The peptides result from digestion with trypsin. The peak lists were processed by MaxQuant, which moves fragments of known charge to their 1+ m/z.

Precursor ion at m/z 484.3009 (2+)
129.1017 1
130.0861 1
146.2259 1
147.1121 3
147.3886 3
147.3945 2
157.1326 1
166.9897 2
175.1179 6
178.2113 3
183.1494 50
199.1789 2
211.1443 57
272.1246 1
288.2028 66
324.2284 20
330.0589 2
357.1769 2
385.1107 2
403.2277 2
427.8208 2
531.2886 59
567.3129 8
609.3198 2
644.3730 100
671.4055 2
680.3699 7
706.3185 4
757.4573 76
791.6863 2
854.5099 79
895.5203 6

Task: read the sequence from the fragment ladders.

Given a precursor m/z of 484.3009 and a charge of 2+, the neutral mass equals 966.587 Da.

Reading from the C-terminal end, the y series starts at water plus a proton (19.018):
y1 175.1179: +156.1001 = R
y2 288.2028: +113.0849 = L/I
y3 403.2277: +115.0249 = D
y(n) 531.2886: +128.0609 = a gap that fits Q, or A + G (order open)
y(n) 644.3730: +113.0844 = L/I
y(n) 757.4573: +113.0843 = L/I
y(n) 854.5099: +97.0526 = P
The gap from the last y ion to the whole peptide (MH+) is 113.08, which corresponds to L/I

b ladder, read from the N-terminal end, beginning with a proton (1.007):
b2 211.1443: +210.1370 = a gap that fits L/I + P (order open)
b3 324.2284: +113.0841 = L/I

These steps get as far as LPLL(128.0609 Da)DLR, leaving the gaps open. L is written for L/I.

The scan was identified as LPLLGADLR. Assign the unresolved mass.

Gap 128.0609 -> GA (128.059)
Its calculated mass is 966.586 Da, and the precursor gives 966.587.

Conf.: confident, 99%
Fragment matches: 175.1179 y1; 288.2028 y2; 403.2277 y3; 531.2886 y5; 644.3730 y6; 757.4573 y7; 854.5099 y8; 211.1443 b2; 324.2284 b3; 183.1494 a2; 357.1769 internal-LGAD; 567.3129 internal-PLLGAD